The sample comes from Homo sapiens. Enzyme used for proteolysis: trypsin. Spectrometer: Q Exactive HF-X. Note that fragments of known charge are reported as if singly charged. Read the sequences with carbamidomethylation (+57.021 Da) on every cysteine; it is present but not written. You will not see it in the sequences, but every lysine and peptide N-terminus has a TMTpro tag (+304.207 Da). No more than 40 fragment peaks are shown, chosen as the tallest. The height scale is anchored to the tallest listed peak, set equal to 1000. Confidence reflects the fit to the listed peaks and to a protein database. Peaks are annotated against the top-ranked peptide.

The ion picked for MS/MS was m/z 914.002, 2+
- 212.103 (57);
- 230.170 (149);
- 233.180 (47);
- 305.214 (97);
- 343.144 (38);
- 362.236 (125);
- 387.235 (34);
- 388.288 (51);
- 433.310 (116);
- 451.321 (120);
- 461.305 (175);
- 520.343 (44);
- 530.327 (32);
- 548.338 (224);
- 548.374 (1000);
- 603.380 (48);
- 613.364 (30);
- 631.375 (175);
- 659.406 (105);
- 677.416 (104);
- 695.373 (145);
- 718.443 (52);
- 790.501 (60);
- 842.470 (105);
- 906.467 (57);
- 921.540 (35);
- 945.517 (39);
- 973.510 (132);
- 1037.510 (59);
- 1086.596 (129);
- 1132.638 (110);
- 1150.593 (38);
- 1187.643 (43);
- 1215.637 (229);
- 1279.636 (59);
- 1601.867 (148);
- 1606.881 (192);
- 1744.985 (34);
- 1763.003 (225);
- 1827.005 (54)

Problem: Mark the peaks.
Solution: 451.321 = y1 | 548.374 = y2 | 677.416 = y3 | 790.501 = y4 | 921.540 = y5 | 1132.638 = y7 | 362.236 = b1 | 461.305 = b2 | 548.338 = b3 | 695.373 = b4 | 906.467 = b6 | 1037.510 = b7 | 1150.593 = b8 | 1279.636 = b9 | 659.406 = y3-H2O | 530.327 = b3-H2O | 631.375 = b4-CH4SO | 842.470 = b6-CH4SO | 973.510 = b7-CH4SO | 1086.596 = b8-CH4SO | 1215.637 = b9-CH4SO | 433.310 = a2 | 520.343 = a3 | 1827.005 = parent | 212.103 = PN internal | 343.144 = PNM internal | 305.214 = intact tag

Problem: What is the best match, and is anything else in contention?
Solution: {"GVSM[Oxidation]PNMLEPK": "99%"}

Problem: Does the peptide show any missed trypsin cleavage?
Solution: No missed cleavages.

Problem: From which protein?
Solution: Actin-binding LIM protein 1 (ABLIM1, O14639), residues 704 to 714.

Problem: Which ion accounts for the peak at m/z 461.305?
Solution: mz=461.305; ion=b2; description=the first 2 residues (GV), charge 1+